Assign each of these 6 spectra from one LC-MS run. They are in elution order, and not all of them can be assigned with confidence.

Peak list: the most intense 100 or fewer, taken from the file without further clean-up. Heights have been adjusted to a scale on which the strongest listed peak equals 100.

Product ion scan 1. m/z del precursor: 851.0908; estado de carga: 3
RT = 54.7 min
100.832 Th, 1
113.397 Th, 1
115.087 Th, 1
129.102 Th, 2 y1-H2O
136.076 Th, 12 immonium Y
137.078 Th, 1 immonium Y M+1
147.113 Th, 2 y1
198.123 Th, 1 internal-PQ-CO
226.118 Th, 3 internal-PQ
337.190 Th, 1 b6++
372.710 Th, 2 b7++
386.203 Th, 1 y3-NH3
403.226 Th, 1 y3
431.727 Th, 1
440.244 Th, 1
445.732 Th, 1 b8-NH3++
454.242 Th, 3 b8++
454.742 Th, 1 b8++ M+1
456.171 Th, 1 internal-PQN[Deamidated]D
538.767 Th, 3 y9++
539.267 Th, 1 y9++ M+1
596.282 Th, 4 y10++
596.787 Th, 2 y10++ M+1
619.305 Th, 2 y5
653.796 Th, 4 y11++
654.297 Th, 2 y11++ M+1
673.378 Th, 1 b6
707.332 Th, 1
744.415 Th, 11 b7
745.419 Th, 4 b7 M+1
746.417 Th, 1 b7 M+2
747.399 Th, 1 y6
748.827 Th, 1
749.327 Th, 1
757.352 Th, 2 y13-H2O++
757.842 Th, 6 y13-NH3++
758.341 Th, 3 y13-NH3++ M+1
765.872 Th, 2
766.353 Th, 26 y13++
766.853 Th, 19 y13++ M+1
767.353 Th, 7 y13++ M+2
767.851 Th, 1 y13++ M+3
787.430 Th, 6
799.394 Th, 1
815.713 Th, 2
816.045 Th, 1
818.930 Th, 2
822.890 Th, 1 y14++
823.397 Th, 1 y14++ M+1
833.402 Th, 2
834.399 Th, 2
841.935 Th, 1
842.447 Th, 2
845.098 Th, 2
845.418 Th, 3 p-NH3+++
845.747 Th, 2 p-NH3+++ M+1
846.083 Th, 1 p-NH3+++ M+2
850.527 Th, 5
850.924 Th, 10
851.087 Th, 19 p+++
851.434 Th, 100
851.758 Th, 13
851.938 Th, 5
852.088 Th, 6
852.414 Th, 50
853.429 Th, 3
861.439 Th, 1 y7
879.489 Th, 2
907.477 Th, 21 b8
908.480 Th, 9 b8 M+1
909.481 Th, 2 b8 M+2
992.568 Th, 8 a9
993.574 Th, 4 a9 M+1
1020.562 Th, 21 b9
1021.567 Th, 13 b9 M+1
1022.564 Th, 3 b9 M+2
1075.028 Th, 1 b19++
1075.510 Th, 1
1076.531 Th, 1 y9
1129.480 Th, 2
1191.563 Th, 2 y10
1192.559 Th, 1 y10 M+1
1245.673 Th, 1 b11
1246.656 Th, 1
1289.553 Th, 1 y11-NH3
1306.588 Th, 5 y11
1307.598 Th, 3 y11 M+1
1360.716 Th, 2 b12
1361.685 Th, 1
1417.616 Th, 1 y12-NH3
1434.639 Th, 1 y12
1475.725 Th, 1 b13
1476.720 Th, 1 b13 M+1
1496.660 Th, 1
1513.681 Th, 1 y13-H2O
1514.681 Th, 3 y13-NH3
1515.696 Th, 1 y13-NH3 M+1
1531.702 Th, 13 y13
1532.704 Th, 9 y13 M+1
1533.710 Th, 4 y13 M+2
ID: FRLANAAYIPQN[Deamidated]DNTNKTDQQK
Probability correct: 99%

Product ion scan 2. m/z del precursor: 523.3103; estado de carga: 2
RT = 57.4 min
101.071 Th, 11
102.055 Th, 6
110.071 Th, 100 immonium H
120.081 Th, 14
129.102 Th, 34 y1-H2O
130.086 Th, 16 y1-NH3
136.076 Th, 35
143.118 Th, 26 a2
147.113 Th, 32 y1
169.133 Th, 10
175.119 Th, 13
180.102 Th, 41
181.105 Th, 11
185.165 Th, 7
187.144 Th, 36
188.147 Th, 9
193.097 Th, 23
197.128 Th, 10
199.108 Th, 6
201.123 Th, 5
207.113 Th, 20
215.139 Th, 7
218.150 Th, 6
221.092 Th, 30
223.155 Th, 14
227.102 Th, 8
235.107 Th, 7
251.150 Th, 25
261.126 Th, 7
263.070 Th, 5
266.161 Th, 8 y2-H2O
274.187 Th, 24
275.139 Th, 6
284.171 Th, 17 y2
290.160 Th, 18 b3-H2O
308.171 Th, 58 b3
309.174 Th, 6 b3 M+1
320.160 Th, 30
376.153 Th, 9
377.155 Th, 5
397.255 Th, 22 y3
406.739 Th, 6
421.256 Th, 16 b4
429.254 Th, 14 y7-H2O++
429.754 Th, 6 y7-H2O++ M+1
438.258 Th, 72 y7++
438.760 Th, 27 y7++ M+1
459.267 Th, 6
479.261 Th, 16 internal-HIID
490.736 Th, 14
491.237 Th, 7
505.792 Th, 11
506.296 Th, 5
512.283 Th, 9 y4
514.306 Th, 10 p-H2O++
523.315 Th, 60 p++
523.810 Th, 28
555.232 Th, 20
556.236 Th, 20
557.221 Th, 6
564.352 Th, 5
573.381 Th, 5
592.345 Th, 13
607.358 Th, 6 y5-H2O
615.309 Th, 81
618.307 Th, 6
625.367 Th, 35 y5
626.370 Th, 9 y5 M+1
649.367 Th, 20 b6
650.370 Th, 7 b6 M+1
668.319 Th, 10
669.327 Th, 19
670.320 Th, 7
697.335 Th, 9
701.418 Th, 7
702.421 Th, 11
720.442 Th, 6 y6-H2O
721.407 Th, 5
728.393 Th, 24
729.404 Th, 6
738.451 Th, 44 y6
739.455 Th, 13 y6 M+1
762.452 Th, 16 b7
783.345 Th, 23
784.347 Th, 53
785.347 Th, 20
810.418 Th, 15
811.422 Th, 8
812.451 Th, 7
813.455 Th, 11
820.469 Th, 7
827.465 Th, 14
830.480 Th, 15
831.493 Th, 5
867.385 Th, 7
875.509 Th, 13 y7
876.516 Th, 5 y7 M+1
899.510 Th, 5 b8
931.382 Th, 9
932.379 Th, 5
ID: GIHIIDLHK
Probability correct: 99%

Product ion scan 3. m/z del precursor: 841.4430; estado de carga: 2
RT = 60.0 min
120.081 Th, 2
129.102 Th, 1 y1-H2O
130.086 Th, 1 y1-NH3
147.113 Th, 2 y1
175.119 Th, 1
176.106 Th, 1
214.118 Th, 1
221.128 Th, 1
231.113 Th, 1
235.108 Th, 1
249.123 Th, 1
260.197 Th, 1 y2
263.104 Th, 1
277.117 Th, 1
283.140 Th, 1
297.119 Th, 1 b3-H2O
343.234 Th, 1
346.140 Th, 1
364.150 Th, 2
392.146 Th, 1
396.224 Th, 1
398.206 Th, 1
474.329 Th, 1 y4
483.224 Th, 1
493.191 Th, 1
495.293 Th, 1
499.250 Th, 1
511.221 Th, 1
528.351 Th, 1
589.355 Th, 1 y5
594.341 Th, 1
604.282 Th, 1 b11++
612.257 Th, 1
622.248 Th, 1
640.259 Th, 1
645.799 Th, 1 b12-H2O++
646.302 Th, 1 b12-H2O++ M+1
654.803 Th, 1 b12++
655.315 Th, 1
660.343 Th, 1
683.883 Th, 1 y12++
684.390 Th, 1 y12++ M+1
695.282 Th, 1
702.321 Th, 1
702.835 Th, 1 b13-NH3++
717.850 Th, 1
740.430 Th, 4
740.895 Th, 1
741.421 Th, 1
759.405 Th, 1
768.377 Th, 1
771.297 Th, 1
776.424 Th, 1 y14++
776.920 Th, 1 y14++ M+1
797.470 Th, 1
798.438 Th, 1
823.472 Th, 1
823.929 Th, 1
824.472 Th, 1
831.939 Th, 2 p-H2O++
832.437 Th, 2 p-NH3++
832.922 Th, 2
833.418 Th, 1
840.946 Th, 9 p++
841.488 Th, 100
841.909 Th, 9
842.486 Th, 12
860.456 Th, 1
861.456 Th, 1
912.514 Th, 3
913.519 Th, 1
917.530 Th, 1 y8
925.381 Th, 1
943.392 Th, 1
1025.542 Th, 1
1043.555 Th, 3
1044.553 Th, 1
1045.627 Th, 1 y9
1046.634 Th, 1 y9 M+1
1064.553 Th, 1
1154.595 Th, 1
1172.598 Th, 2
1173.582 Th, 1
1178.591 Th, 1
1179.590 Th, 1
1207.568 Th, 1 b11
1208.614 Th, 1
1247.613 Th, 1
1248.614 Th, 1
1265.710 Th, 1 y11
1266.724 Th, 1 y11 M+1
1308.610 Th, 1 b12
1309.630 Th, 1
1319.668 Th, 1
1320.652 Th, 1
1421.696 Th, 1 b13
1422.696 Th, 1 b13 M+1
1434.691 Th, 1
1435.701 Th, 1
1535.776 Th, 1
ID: EANTGYKNTIDTLIK as its M+1 isotope
Probability correct: 99%

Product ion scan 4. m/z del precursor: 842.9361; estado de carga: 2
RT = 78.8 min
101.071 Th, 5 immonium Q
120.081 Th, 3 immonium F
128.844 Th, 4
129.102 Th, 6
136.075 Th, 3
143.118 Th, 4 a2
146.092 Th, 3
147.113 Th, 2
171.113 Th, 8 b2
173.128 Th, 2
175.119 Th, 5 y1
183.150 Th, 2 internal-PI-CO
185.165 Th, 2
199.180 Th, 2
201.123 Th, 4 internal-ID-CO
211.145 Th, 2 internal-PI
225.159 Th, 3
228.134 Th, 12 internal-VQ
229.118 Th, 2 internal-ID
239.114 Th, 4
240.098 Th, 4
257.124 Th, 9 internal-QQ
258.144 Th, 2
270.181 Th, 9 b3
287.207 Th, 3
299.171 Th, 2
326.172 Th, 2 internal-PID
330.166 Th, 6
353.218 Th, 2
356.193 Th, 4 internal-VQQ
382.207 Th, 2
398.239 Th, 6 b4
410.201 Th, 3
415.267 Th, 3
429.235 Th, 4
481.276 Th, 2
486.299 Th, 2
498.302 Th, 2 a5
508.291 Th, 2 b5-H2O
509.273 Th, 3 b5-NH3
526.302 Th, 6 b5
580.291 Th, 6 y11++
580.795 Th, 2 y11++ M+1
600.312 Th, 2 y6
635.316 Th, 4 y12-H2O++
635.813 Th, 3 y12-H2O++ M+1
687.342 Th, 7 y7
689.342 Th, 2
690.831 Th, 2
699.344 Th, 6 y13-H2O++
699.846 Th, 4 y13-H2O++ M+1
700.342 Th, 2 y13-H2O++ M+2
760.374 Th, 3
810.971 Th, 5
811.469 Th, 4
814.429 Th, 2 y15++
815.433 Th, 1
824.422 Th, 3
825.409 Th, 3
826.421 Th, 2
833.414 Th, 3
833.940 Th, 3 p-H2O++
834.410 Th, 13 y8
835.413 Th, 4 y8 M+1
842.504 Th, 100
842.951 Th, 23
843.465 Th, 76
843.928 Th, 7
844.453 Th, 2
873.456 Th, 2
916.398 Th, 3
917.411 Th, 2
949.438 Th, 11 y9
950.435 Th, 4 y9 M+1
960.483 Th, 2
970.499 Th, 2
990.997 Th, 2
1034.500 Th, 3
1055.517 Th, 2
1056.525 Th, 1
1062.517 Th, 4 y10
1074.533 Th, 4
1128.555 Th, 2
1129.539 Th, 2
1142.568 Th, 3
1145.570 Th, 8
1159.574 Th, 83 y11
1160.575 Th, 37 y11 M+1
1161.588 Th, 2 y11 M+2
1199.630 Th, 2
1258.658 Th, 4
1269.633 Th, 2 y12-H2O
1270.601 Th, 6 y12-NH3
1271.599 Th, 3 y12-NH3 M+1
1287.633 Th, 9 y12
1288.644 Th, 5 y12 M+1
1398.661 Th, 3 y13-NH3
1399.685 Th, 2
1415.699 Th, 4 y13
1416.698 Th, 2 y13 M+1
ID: GLVQQPIDFSD[Dehydrated]GSAIR
Probability correct: 55%
Other possibilities: GLVQQPIDFSDGS[Dehydrated]AIR, probability 25%; none of these, probability 20%

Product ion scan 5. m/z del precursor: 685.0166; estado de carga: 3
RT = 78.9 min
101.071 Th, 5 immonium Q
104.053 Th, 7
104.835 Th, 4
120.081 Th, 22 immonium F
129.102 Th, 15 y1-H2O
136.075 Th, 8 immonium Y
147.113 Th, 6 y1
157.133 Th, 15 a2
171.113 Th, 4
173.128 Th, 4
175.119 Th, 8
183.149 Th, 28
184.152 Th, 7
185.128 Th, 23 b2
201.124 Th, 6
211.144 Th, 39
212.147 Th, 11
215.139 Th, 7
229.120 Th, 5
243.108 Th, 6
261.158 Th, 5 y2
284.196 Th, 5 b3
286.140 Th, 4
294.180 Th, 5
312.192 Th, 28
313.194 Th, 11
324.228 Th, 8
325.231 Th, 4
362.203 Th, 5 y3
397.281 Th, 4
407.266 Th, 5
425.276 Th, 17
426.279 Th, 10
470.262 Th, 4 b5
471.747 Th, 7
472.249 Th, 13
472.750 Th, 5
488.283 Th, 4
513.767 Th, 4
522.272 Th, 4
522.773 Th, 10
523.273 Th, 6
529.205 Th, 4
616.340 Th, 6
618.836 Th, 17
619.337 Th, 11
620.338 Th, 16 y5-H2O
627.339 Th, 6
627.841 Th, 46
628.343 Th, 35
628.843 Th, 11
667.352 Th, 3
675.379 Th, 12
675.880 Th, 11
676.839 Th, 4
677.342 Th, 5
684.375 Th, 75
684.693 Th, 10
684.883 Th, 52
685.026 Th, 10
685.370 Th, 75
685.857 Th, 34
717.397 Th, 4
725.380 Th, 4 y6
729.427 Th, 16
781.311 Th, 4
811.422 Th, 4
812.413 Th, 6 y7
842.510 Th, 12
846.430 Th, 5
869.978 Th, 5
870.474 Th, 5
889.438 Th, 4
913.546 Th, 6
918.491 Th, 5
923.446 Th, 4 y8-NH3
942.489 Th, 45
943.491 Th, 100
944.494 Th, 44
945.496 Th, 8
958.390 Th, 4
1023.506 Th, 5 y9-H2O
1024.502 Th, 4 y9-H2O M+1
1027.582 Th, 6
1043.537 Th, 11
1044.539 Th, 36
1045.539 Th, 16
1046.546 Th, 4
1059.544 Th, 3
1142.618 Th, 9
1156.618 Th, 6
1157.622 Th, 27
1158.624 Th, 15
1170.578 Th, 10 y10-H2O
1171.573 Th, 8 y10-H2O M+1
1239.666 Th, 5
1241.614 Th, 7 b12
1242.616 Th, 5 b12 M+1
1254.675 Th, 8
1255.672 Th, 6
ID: LAVEGVN[Ammonia-loss]QAFTQSSYLTNK
Probability correct: 40%
Other possibilities: LAVEGVNQ[Ammonia-loss]AFTQSSYLTNK, probability 25%; LAVEGVNQAFTQ[Ammonia-loss]SSYLTNK, probability 5%; none of these, probability 30%

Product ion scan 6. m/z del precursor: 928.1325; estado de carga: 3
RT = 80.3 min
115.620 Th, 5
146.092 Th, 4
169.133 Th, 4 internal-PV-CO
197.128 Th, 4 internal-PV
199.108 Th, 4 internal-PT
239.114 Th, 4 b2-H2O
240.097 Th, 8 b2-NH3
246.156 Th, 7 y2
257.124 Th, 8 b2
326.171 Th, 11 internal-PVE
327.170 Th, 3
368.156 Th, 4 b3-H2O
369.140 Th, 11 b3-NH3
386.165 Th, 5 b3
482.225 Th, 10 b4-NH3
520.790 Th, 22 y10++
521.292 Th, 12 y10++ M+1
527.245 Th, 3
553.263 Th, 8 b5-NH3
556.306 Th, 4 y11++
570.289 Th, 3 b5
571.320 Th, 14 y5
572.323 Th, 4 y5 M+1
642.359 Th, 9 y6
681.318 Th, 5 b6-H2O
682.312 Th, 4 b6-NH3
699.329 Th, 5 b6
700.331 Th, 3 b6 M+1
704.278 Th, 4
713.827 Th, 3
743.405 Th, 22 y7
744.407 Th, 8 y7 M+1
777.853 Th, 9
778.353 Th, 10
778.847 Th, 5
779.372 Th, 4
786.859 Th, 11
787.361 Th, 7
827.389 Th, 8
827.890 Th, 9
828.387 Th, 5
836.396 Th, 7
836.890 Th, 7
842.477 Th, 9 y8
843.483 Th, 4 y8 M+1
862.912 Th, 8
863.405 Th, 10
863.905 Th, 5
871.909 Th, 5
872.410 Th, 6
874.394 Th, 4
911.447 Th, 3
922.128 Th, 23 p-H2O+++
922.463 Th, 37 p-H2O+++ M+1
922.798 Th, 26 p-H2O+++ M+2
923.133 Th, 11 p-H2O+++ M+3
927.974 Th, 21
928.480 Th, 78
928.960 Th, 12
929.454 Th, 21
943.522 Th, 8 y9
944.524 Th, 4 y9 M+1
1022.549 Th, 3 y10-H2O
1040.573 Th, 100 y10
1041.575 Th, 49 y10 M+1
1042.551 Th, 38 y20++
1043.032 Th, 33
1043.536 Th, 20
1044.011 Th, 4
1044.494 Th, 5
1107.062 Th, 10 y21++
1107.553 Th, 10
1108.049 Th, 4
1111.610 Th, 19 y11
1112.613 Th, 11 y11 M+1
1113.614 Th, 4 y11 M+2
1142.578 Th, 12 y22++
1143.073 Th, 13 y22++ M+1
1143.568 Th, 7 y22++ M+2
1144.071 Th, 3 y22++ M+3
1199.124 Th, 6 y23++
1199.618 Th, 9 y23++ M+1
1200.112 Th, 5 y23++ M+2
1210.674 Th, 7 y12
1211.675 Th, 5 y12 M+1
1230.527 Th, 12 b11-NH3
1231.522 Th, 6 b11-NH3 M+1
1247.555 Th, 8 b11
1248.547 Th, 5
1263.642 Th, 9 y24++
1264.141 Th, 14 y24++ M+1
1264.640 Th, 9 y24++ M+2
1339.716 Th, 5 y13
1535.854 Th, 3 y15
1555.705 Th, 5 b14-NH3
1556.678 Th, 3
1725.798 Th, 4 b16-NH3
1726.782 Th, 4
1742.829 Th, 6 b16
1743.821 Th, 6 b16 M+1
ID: QQELAEPQTAEPVEVAPTVTAPVEAR with a sodium ion in place of a proton (+21.982 Da) (unlocalised)
Probability correct: 90%

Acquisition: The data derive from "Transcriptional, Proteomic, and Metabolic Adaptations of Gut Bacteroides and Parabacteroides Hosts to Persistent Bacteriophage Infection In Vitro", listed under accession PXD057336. Pellets and lyophilized supernatants were lysed in SDS/TEAB, reduced with DTT, alkylated with IAA and trypsin-digested on S-Trap columns. 1D nanoLC-MS/MS ran on a 75 cm C18 column with a 140 min gradient on an Orbitrap Exploris 480, top-15 DDA. Digestion enzyme: trypsin. Mass spectrometer: Orbitrap Exploris 480. Fragmentation method: HCD.